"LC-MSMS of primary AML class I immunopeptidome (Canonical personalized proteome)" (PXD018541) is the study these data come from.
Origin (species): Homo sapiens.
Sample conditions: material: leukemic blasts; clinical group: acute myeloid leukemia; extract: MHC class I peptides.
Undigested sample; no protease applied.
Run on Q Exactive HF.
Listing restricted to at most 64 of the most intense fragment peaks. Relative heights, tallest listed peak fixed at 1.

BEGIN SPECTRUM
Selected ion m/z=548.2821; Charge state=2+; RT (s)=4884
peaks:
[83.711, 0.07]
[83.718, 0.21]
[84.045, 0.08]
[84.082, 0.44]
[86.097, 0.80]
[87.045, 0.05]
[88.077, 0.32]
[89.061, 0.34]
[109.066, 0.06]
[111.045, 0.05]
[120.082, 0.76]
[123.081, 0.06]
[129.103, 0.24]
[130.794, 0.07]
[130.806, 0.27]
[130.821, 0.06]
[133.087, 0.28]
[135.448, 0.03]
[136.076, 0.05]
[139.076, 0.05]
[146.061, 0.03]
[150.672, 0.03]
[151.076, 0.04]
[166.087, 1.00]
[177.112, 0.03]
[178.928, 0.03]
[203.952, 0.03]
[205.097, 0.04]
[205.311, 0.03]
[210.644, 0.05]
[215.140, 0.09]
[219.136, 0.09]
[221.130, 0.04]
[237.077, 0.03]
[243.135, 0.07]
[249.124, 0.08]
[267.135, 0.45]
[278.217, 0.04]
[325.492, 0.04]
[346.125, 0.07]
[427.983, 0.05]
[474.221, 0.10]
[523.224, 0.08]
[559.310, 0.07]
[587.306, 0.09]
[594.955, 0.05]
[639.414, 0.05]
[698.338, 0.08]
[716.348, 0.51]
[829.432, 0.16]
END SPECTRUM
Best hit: KSEEIEITF
Certainty: secure
Modified residues: none; Chemical formula: C49H78N10O18; Explained intensity: 62%; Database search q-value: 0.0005; Taxon: Homo sapiens; Residues whose order the peaks leave open: K1-E4
Fragment assignments: 84.045 (Imm-E-H2O); 84.082 (Imm-K-NH3); 86.097 (Imm-L/I); 120.082 (Imm-F); 166.087 (y1); 215.140 (internal IT); 243.135 (internal EI); 249.124 (y2-H2O); 267.135 (y2); 346.125 (internal SEE); 474.221 (b4); 559.310 (a5); 587.306 (b5); 698.338 (b6-H2O); 716.348 (b6); 829.432 (b7)